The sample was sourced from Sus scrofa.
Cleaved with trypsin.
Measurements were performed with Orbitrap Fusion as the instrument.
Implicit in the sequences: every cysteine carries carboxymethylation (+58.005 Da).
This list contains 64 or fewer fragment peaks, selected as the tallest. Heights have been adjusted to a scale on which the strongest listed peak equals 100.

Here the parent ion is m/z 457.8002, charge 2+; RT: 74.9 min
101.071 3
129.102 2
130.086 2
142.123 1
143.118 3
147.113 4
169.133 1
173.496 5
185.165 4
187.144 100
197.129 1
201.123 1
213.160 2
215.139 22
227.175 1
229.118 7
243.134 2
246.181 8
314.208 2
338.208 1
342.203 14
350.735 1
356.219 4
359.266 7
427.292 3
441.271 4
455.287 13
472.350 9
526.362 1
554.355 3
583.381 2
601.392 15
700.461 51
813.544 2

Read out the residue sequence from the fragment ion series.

Taking the precursor at m/z 457.8002 with its charge of 2+, we get a neutral mass of 913.586 Da.

The y ions, taken from the C-terminus, build up from water plus a proton (19.018):
y1 147.113: +128.095 = K
y2 246.181: +99.068 = V
y3 359.266: +113.085 = L/I
y4 472.350: +113.084 = L/I
y5 601.392: +129.042 = E
y6 700.461: +99.069 = V
y7 813.544: +113.083 = L/I
Gap from the last y ion to MH+: 101.05 = T

b series read N-terminus first; origin at a proton (1.007):
b2 215.139: +214.132 = a gap that fits L/I + T (order open)
b3 314.208: +99.069 = V

Match: TLVEILVK, calculated mass 913.585 Da. The masses do not tell L from I, so that choice is not read from the ladders.

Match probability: 99%
Fragment ions: y(1) = 147.113 | y(2) = 246.181 | y(3) = 359.266 | y(4) = 472.350 | y(5) = 601.392 | y(6) = 700.461 | y(6)(2+) = 350.735 | y(7) = 813.544 | b(2) = 215.139 | b(3) = 314.208 | y(1)-H2O = 129.102 | y(1)-NH3 = 130.086 | y(5)-H2O = 583.381 | b(2)-H2O = 197.129 | a(2) = 187.144 | LV-CO internal = 185.165 | VE-CO internal = 201.123 | LV internal = 213.160 | IL internal = 227.175 | VE internal = 229.118 | EI internal = 243.134 | EIL-H2O internal = 338.208 | LVE internal = 342.203 | EIL internal = 356.219 | LVEI internal = 455.287